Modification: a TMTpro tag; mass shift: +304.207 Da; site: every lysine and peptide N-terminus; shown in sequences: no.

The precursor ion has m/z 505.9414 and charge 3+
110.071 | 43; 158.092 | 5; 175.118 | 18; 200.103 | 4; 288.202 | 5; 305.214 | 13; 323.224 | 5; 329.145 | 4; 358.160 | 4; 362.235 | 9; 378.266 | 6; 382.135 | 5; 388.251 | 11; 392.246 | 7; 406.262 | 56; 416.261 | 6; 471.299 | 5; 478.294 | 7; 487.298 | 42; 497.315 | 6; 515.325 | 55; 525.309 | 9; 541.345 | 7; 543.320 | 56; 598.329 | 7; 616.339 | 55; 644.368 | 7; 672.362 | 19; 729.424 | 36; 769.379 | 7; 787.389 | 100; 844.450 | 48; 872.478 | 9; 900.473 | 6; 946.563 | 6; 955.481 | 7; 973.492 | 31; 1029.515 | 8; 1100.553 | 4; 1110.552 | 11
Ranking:
1) THEDIEAQIR (confidence 99%)
Precursor mass error: +0.7 ppm
Cleavages seen: 9 of 9
Taxon: Mus musculus
Precursor neutral mass: 1514.802 Da
Order not shown by the fragments: none
Peaks accounted for:
110.071 | 43 immonium H; 158.092 | 5 y1-NH3; 175.118 | 18 y1; 200.103 | 4 int(AQ); 288.202 | 5 y2; 305.214 | 13 cleaved tag; 323.224 | 5 unknown; 329.145 | 4 int(EAQ); 358.160 | 4 int(EDI); 362.235 | 9 unknown; 378.266 | 6 a1; 382.135 | 5 int(HED); 388.251 | 11 unknown; 392.246 | 7 unknown; 406.262 | 56 b1; 416.261 | 6 y3; 471.299 | 5 unknown; 478.294 | 7 unknown; 487.298 | 42 y4; 497.315 | 6 unknown; 515.325 | 55 a2; 525.309 | 9 b2-H2O; 541.345 | 7 unknown; 543.320 | 56 b2; 598.329 | 7 y5-H2O; 616.339 | 55 y5; 644.368 | 7 a3; 672.362 | 19 b3; 729.424 | 36 y6; 769.379 | 7 b4-H2O; 787.389 | 100 b4; 844.450 | 48 y7; 872.478 | 9 a5; 900.473 | 6 b5; 946.563 | 6 unknown; 955.481 | 7 y8-H2O; 973.492 | 31 y8; 1029.515 | 8 b6; 1100.553 | 4 b7; 1110.552 | 11 y9

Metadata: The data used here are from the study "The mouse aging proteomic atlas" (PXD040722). Species: Mus musculus. Recorded for this sample: strain: C57BL/6J; genotype: wild type; mixed in run: ages 6, 15, 24 and 30 months. Digestion enzyme: trypsin. The mass spectrometer was Orbitrap Fusion Lumos.